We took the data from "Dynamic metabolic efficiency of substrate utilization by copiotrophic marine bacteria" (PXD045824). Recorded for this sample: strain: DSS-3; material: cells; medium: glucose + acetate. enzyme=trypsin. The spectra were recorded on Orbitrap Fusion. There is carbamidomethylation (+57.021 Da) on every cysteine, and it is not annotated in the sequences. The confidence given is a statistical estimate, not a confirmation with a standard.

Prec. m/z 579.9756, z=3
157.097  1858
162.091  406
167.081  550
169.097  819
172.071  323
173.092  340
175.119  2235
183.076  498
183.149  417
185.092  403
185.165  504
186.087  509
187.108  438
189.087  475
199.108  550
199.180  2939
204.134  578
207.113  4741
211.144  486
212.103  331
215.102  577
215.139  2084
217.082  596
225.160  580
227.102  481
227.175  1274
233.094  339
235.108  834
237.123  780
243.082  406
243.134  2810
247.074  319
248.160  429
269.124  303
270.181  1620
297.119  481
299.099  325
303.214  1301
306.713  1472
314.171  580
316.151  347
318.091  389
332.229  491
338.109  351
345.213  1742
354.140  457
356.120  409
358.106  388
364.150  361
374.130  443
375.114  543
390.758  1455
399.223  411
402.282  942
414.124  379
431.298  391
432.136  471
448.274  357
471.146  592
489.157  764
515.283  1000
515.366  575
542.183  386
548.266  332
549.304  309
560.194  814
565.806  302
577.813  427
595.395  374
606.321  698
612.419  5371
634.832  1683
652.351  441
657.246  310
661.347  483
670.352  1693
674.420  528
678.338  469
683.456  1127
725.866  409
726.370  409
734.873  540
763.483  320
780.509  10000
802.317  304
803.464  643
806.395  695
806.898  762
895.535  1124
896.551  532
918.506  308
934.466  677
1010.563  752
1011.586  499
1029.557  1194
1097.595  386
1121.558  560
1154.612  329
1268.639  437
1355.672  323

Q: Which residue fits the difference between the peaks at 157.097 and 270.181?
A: A residue mass of 113.084, that of leucine or isoleucine (L/I), matches the observed gap of 113.084.

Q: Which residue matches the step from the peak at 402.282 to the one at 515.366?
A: A residue mass of 113.084, that of leucine or isoleucine (L/I), matches the observed gap of 113.084.

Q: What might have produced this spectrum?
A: GVLEAGGGSDDPAPLVKR
How sure: confident

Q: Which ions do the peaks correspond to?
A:
780.51  y7
612.42  y5
243.13  int. LE
175.12  y1
215.14  int. LE-CO
157.10  b2
670.35  y14^2+
634.83  y13^2+
270.18  b3
306.71  y5^2+
390.76  y7^2+
303.21  y2
683.46  y6
895.54  y8
402.28  y3
169.10  int. PA
1010.56  y9
606.32  y12^2+
314.17  int. LEA
515.37  y4
375.11  int. GSDD
734.87  y15^2+
186.09  int. AGG
211.14  int. PL
661.35  y14-H2O^2+
577.81  y11^2+
183.15  int. PL-CO
399.22  b4
726.37  y15-H2O^2+ isotope
725.87  y15-H2O^2+
318.09  int. SDD
1097.60  y10
595.40  y5-NH3
448.27  y8^2+
1154.61  y11
172.07  int. GGG
763.48  y7-NH3
549.30  y10^2+

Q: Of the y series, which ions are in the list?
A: y1, y2, y3, y4, y5, y6, y7, y8, y9, y10, y11, y12, y13, y14 and y15.

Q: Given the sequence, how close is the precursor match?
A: Compared with the calculated m/z (579.9758), the error amounts to -0.4 ppm.

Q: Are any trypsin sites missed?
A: Missed after K17; count 1.

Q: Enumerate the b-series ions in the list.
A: b2, b3 and b4.